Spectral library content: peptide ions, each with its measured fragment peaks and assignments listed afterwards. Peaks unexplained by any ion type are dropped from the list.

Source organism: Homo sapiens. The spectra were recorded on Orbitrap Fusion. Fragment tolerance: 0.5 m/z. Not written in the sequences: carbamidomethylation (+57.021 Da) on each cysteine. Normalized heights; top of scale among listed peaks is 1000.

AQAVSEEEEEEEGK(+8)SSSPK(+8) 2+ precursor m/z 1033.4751
- 200.07; 592 b2
- 252.16; 167 y2
- 271.03; 1000 b3
- 342.24; 168 a4
- 370.19; 155 b4
- 513.21; 241 y5
- 706.29; 183 y7
- 715.23; 143 b7
- 835.46; 213 y8
- 898.59; 179 y16^2+
- 933.91; 252 y17^2+
- 945.38; 160 a9
- 964.42; 204 y9
- 1093.46; 245 y10
- 1222.48; 247 y11
- 1351.52; 303 y12
- 1352.52; 243 y12 13C
- 1480.61; 233 y13
- 1696.60; 564 y15
- 1697.61; 432 y15 13C
ID confidence: 99%

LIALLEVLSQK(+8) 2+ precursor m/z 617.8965
- 137.10; 53 y1-H2O
- 155.12; 50 y1
- 199.17; 1000 a2
- 227.18; 544 b2
- 266.12; 56 y2-NH3
- 283.18; 65 y2
- 298.20; 447 b3
- 370.17; 308 y3
- 371.15; 39 y3 13C
- 383.26; 66 a4
- 411.27; 97 b4
- 483.27; 207 y4
- 582.33; 173 y5
- 583.29; 40 y5 13C
- 693.37; 38 y6-H2O
- 711.41; 257 y6
- 712.37; 78 y6 13C
- 824.45; 322 y7
- 825.46; 136 y7 13C
- 937.49; 189 y8
- 938.52; 86 y8 13C
- 1008.55; 524 y9
- 1009.52; 354 y9 13C
ID confidence: 99%

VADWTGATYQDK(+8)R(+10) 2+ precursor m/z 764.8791
- 143.14; 225 a2
- 159.04; 394 W immonium
- 171.06; 198 b2
- 185.13; 363 y1
- 286.10; 368 b3
- 321.24; 523 y2
- 444.16; 139 a4
- 701.33; 210 b7
- 727.32; 150 y5
- 828.37; 349 y6
- 899.44; 206 y7
- 956.44; 1000 y8
- 957.41; 339 y8 13C
- 1057.45; 856 y9
- 1058.53; 363 y9 13C
- 1243.52; 155 y10
ID confidence: 99%

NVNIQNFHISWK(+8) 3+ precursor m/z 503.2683
- 137.11; 255 y1-H2O
- 155.11; 280 y1
- 159.06; 198 W immonium
- 186.11; 1000 a2
- 197.10; 93 b2-NH3
- 214.06; 200 b2
- 341.21; 115 y2
- 428.18; 349 y3
- 541.23; 182 y4
- 678.34; 169 y5
- 825.40; 90 y6
- 939.40; 169 y7
- 940.46; 104 y7 13C
- 1050.47; 137 y8-NH3
- 1051.53; 90 y8-NH3 13C
- 1067.50; 113 y8
- 1068.47; 94 y8 13C
ID confidence: 99%

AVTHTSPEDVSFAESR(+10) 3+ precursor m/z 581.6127
- 143.06; 180 a2
- 185.10; 163 y1
- 201.11; 184 y3^2+
- 272.13; 452 y2 or b3
- 401.21; 181 y3
- 409.19; 116 b4
- 472.16; 670 y4
- 473.20; 145 y4 13C
- 510.30; 218 b5 or b10-H2O^2+
- 579.28; 181 b6-H2O
- 597.31; 275 b6
- 608.37; 117 y11-H2O^2+
- 619.27; 594 y5
- 620.32; 153 y5 13C
- 688.31; 145 y6-H2O
- 706.30; 1000 y6
- 707.31; 331 y6 13C
- 805.35; 133 y7
- 920.38; 254 y8
- 938.39; 530 b9
- 939.34; 365 b9 13C
ID confidence: 99%

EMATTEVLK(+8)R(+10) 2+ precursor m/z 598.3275
- 167.06; 354 y1-H2O
- 185.09; 1000 y1
- 233.06; 500 a2
- 243.04; 177 b2-H2O
- 261.09; 222 b2
- 314.12; 156 b3-H2O
- 382.38; 221 y6^2+
- 415.09; 143 b4-H2O
- 432.99; 228 b4 or y7^2+
- 434.26; 212 y3
- 468.39; 150 y8^2+
- 533.47; 385 y4
- 589.22; 185 precursor-H2O^2+
- 662.41; 373 y5
- 763.42; 754 y6
- 764.37; 348 y6 13C
- 864.45; 680 y7
- 865.41; 277 y7 13C
- 935.48; 775 y8
- 936.44; 328 y8 13C
ID confidence: 99%